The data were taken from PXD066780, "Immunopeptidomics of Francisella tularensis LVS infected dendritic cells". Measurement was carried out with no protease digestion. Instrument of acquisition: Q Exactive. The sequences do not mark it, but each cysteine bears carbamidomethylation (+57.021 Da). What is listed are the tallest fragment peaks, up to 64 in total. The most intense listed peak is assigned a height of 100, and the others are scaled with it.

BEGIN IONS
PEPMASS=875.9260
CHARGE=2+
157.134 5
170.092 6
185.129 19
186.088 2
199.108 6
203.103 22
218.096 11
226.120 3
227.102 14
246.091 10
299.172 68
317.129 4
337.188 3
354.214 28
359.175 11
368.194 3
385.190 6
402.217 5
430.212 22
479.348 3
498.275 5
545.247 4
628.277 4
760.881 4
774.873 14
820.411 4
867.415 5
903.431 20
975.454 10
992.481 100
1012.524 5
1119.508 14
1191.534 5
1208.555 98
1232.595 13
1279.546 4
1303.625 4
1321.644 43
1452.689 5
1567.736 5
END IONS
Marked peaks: 157.134 = a(2), 185.129 = b(2), 186.088 = int. AN, 199.108 = int. EP-28, 218.096 = int. NM-28, 227.102 = int. EP, 246.091 = int. NM, 299.172 = b(3), 317.129 = int. ANM, 359.175 = int. NMI, 402.217 = a(4), 430.212 = b(4), 867.415 = precursor-17^2, 975.454 = y(9)-17, 992.481 = y(9), 1012.524 = b(9), 1191.534 = y(11)-17, 1208.555 = y(11), 1303.625 = y(12)-18, 1321.644 = y(12), 1452.689 = y(13)
Top candidate: LANMISEPRISYGNDA
Reliability: 90%
Elemental formula: C74H119N21O26S
Backbone bonds with an ion: 6 of 15
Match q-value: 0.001
Protein match: Amyloid-beta precursor protein (App, P12023)
Position in protein: 577-592
Order not shown by the fragments: L1-A2, S6-E7, P8-R9, I10-A16